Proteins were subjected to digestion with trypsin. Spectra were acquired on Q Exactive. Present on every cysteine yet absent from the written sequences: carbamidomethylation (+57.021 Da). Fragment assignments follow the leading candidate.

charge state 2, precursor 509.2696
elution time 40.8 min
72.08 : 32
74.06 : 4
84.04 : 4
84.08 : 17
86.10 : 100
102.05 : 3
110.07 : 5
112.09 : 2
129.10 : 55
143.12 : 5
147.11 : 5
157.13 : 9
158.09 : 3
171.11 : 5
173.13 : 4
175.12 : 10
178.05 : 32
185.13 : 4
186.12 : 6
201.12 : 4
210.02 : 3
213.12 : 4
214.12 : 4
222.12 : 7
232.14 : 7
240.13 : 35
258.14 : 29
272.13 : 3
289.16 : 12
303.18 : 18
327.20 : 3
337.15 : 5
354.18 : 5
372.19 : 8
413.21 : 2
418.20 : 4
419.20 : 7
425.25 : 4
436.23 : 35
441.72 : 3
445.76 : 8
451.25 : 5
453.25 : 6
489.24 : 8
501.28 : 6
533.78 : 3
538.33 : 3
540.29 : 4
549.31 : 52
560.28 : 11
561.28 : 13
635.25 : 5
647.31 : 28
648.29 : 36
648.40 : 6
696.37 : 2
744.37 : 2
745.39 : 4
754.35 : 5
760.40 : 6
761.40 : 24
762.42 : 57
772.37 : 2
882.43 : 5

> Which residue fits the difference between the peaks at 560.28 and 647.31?
Difference 87.03, in line with serine (S) (residue mass 87.03).

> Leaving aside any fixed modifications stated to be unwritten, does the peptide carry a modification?
No, nothing to report.

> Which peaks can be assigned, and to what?
86.10: L/I immonium
112.09: R-NH3 immonium
158.09: y1-NH3
175.12: y1
232.14: y2
240.13: b3-H2O
258.14: b3
303.18: y3
372.19: y8-NH3 2+
418.20: y4
489.24: y5
560.28: y6
647.31: y7

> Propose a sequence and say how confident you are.
SGLLSAADAGR, probability 99%

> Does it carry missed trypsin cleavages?
The peptide contains none.

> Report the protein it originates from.
DUF885 domain-containing protein (RAM_11845, A0A9R0U7N8), residues 135 to 145.

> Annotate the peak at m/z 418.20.
m/z 418.20 corresponds to y4, i.e. the last 4 residues (DAGR), charge 1+.

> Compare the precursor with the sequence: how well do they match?
The calculated value is m/z 509.2698, and the resulting error is -0.4 ppm.